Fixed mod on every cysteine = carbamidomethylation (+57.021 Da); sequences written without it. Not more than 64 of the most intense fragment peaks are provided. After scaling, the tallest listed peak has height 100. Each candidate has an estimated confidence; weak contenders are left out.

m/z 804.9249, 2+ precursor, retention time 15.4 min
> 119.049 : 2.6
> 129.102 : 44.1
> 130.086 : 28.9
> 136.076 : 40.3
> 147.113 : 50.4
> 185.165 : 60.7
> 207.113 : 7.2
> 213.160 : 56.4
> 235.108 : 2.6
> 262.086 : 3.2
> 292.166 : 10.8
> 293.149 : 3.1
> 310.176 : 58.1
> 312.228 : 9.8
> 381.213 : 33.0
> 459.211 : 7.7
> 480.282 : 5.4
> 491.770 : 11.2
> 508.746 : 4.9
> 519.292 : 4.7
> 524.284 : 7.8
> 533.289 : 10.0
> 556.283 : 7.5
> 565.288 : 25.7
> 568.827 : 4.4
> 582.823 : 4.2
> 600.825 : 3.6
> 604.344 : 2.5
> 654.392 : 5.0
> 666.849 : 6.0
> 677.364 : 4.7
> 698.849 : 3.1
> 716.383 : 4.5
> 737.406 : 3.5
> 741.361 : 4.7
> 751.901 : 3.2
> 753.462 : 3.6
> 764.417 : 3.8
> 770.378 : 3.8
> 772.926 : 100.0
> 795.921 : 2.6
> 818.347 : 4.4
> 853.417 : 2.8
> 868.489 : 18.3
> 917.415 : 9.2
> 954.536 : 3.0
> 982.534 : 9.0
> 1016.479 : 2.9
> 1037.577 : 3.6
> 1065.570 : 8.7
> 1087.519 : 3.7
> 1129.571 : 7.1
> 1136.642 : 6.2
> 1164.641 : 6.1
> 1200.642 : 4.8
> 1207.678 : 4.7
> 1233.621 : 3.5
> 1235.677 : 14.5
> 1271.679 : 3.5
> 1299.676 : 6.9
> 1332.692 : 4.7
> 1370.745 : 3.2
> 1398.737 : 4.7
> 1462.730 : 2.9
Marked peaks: 129.102 -> y1-H2O, 130.086 -> y1-NH3, 136.076 -> Imm-Y, 147.113 -> y1, 185.165 -> a2, 207.113 -> internal-AY-CO, 213.160 -> b2, 235.108 -> internal-AY, 262.086 -> internal-NM(+15.99), 292.166 -> y2-H2O, 293.149 -> y2-NH3, 310.176 -> y2, 312.228 -> b3, 381.213 -> y3, 480.282 -> y4, 491.770 -> b9++, 524.284 -> y9-CH4SO++, 556.283 -> y9++, 565.288 -> b10++, 654.392 -> b6, 666.849 -> y12-CH4SO++, 677.364 -> y6-CH4SO, 698.849 -> y12++, 741.361 -> y6, 753.462 -> b7, 772.926 -> precursor-CH4SO++, 795.921 -> precursor-H2O++, 868.489 -> b8, 954.536 -> a9, 982.534 -> b9, 1065.570 -> b10-CH4SO, 1129.571 -> b10, 1164.641 -> b11-CH4SO, 1233.621 -> y11-CH4SO, 1235.677 -> b12-CH4SO, 1271.679 -> a12, 1299.676 -> b12, 1332.692 -> y12-CH4SO, 1398.737 -> b13-CH4SO, 1462.730 -> b13
First choice: IVVADRVDNM(+15.99)VAYK
Assignment confidence: 0.99
Other candidates: none
Elemental formula: C70H117N19O22S
Precursor error: +0.7 ppm
Explained intensity: 86%
Cleavages seen: 11 of 13
Taxon: Vibrio anguillarum
Precursor neutral mass: 1607.835 Da
Residues whose order the peaks leave open: I1-V2, A4-D5

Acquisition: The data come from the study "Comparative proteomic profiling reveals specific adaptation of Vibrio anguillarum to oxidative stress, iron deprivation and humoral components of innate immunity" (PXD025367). In terms of species, the sample is from Vibrio anguillarum. Proteins were proteolysed with trypsin. Instrument = Q Exactive; fragmentation = HCD.